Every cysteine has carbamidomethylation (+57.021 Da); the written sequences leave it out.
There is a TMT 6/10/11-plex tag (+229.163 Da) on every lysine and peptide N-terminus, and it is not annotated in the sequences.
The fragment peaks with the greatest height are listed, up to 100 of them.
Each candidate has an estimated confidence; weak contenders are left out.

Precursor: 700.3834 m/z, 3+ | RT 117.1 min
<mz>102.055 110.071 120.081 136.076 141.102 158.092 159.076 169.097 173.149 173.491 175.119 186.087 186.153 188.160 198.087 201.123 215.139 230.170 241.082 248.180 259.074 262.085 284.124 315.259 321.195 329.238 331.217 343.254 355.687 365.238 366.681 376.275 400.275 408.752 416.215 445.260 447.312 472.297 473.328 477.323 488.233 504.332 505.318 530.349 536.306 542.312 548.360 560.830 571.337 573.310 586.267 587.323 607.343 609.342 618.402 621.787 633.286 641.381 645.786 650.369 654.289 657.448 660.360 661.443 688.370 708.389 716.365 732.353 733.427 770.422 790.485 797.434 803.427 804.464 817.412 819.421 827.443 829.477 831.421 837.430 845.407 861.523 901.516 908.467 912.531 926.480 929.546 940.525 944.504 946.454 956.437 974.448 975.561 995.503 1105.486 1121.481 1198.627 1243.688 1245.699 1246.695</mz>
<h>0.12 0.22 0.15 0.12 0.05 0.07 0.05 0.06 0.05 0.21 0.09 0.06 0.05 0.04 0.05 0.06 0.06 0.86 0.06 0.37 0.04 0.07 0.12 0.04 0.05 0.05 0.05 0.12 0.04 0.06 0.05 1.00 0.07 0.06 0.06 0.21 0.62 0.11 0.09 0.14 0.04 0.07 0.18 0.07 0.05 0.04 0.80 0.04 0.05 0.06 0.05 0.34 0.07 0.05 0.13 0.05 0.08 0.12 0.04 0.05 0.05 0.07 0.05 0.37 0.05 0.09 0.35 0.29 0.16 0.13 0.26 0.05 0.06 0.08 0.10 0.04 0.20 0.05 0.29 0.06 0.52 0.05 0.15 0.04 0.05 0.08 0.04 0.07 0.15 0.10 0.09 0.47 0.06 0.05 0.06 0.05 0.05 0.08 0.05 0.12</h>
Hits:
* TNPVEGLSGNPADLEK (confident, 99%)
Modified residues: only the fixed ones
Mass error: -1.3 ppm
Intensity explained: 27%
Cleavages seen: 13 of 15
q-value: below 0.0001
Residues whose order the peaks leave open: S8-N10
Assignments:
376.275: y1
505.318: y2
618.402: y3
733.427: y4
804.464: y5
901.516: y6
331.217: b1
445.260: b2
542.312: b3
641.381: b4
770.422: b5
827.443: b6
940.525: b7
1198.627: b10
912.531: a7
102.055: imm(E)
230.170: whole tag

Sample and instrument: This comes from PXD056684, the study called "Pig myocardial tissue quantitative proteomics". Material from Sus scrofa domesticus was analysed. Protein digestion was performed with trypsin. Instrument: Orbitrap Fusion (fragmentation by HCD).